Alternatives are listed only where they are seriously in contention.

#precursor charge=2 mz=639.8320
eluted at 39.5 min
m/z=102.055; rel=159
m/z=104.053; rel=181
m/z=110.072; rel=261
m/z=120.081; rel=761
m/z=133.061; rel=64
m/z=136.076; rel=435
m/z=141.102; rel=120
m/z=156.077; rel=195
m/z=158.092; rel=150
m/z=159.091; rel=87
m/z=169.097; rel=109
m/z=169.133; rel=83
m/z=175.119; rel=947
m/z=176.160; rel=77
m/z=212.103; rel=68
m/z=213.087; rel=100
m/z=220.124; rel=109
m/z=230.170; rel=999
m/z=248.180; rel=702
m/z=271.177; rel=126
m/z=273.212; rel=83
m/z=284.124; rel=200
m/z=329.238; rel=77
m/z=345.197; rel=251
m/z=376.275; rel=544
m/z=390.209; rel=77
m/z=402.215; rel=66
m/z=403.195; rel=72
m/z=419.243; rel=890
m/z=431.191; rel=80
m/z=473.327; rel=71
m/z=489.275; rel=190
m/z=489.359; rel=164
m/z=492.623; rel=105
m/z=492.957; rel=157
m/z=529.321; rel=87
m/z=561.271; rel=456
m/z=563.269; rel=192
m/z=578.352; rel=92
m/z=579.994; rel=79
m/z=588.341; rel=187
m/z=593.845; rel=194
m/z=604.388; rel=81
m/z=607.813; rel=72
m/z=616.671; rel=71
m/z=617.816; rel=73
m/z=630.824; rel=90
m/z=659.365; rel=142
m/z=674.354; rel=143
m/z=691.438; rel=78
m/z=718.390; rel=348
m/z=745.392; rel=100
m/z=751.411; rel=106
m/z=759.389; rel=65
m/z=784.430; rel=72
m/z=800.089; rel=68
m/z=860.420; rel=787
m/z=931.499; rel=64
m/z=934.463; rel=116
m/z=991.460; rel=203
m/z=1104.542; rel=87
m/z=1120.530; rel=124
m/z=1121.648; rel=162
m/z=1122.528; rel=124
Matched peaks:
- 175.12: y1 +R
- 419.24: y3 +ML
- 718.39: y6 +LAD
- 934.46: y8 +TD
- 345.20: b1 +[TMT6plex]-D
- 561.27: b3 +TD
- 674.35: b4 +L
- 745.39: b5 +A
- 860.42: b6 +D
- 991.46: b7 +M
- 1104.54: b8 +L
- 158.09: y1-NH3
- 271.18: y2-NH3
- 402.22: y3-NH3
- 630.82: parent-H2O^2
- 104.05: imm. M
- 230.17: whole tag
Rank 1: [TMT6plex]-DTDLADMLR - secure, 99%
Chemical formula: C50[13C]4H92N13[15N]O19S
Calculated monoisotopic mass: 1277.6488 Da
Share of listed intensity explained: 45%
Measured neutral mass: 1277.649 Da

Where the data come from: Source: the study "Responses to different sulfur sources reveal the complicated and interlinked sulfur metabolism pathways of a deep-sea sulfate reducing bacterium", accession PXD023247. The sample analysed here came from Oceanidesulfovibrio marinus. Protease: trypsin. The fragmentation method was HCD, and the measurements were made on Q Exactive Plus.